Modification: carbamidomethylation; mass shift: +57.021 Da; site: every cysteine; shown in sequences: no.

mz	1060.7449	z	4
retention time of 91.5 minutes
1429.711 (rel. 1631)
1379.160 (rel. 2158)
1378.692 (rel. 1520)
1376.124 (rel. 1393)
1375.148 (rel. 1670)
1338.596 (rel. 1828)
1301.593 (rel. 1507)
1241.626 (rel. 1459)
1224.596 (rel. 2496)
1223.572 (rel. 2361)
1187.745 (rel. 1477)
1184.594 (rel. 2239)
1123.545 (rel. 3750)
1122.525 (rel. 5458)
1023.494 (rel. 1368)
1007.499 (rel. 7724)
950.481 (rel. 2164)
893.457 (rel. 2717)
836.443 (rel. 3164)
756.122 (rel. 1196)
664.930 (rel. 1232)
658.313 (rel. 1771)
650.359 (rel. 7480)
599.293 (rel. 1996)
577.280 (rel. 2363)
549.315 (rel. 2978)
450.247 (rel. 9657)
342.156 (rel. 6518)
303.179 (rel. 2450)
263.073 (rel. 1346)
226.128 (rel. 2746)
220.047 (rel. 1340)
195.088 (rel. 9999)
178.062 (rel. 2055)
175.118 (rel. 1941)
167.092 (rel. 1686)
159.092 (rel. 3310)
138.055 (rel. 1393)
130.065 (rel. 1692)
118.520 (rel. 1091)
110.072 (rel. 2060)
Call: GHFLSGW[+15.9949]HTIYLPDCRPLTVLCDM[+15.9949]DTDGGGWTVFQR (0.20) / GHFLSGWH[+15.9949]TIYLPDCRPLTVLCDM[+15.9949]DTDGGGWTVFQR (0.05)
Same sequence; the site is what is uncertain.
Ions assigned under the best match: 110.072 -> H immonium | 159.092 -> W immonium | 167.092 -> a2 | 175.118 -> y1 | 195.088 -> b2 | 303.179 -> y2 | 342.156 -> b3 | 450.247 -> y3 | 549.315 -> y4 | 599.293 -> b6 | 650.359 -> y5 | 658.313 -> b11 2+ | 836.443 -> y6 | 893.457 -> y7 | 950.481 -> y8 | 1007.499 -> y9 | 1122.525 -> y10 | 1223.572 -> y11 | 1338.596 -> y12

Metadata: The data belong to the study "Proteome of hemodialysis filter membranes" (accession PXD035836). Sample origin: Homo sapiens. Experimental condition: material: hemodialysis membrane eluate; clinical group: end stage renal disease; treatment: hemodialysis; extract: chaotropic buffer elution; time: day 5; method: Orbitrap Exploris 480 with FAIMS. Digestion of the proteins employed trypsin. Fragmentation mode: HCD.